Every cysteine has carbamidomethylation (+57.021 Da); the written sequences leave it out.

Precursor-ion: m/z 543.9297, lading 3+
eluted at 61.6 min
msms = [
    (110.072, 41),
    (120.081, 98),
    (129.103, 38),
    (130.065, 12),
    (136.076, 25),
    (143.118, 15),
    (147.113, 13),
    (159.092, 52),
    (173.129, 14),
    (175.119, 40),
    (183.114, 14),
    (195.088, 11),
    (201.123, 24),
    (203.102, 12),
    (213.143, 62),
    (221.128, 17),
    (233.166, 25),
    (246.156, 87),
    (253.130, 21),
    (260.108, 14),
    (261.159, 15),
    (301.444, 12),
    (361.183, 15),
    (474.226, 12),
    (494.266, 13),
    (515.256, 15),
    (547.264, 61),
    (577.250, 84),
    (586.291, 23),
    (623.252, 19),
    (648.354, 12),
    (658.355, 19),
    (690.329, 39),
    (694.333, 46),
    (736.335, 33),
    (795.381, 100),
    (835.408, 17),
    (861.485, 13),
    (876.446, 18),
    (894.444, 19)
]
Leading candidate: GHGAGGAS[+27.9949]IVTFWDAR (prob. 65%); [+27.9949]-GHGAGGASIVTFWDAR (prob. 15%); another sequence or form (prob. 20%)
The fragments leave the site open.
Measured neutral mass: 1628.767 Da
Fragment assignments for the first candidate:
| m/z | ion |
|---|---|
| 795.381 | y6 |
| 120.081 | imm(F) |
| 246.156 | y2 |
| 547.264 | y4 |
| 159.092 | imm(W) |
| 694.333 | y5 |
| 110.072 | imm(H) |
| 175.119 | y1 |
| 736.335 | b9 |
| 201.123 | int VT |
| 623.252 | b8 |
| 894.444 | y7 |
| 876.446 | y7-H2O |
| 835.408 | b10 |
| 361.183 | y3 |
| 173.129 | int VT-CO |
| 183.114 | int VT-H2O |
| 195.088 | b2 |

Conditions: The origin of the sample is Danio rerio. Recorded for this sample: material: gastrointestinal tract. Digestion of the proteins employed trypsin. The measurements used Q Exactive HF as the mass spectrometer and HCD for fragmentation.